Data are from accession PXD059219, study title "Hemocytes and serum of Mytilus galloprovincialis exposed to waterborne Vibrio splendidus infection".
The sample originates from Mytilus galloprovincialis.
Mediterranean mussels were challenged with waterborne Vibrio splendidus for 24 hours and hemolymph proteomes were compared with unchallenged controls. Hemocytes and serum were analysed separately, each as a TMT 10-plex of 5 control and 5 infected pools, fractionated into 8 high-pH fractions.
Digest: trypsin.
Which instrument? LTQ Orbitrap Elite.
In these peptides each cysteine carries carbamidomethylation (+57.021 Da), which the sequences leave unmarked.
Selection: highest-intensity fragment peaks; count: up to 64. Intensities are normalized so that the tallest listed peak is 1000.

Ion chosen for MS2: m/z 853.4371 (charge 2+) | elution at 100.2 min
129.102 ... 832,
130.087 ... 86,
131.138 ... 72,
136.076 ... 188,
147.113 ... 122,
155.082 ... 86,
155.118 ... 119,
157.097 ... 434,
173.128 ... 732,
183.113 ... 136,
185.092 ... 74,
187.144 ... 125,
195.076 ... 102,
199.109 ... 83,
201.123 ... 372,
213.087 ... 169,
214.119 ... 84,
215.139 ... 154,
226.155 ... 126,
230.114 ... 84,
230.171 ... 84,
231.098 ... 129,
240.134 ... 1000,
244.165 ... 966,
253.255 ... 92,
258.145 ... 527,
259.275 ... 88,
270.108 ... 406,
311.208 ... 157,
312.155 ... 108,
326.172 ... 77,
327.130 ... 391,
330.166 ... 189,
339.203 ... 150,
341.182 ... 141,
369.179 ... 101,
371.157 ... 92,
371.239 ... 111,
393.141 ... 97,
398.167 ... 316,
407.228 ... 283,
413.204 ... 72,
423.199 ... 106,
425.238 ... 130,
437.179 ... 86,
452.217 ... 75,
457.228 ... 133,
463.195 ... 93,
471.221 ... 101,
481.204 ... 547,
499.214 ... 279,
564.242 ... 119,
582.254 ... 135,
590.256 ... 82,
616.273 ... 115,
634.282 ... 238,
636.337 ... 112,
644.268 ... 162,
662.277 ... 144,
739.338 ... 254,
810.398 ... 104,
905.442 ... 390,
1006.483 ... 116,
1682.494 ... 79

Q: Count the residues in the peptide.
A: Number of residues: 17.

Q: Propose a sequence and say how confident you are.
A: GVTVETITPGDGATYPK
Confidence: very high, 99%

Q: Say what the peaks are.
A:
| m/z | ion |
|---|---|
| 240.134 | b3-H2O |
| 244.165 | y2 |
| 129.102 | a2 |
| 258.145 | b3 |
| 157.097 | b2 |
| 270.108 | int. PGD |
| 327.130 | int. PGDG |
| 905.442 | y9 |
| 398.167 | int. PGDGA |
| 407.228 | y3 |
| 499.214 | int. PGDGAT |
| 330.166 | int. TVE |
| 136.076 | Y immonium |
| 339.203 | b4-H2O |
| 226.155 | y2-H2O |
| 147.113 | y1 |
| 1006.483 | y10 |
| 636.337 | y6 |
| 312.155 | int. TVE-H2O |
| 371.157 | int. TPGD |
| 130.087 | y1-NH3 |
| 230.114 | int. GAT |

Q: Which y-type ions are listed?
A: y1, y2, y3, y6, y9 and y10.

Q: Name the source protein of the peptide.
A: peptidylprolyl isomerase (MGAL_10B058878, A0A8B6FDL4), residues 2 to 18.

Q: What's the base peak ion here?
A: Identity of m/z 240.134: b3-H2O - the first 3 residues (GVT), charge 1+ after loss of water.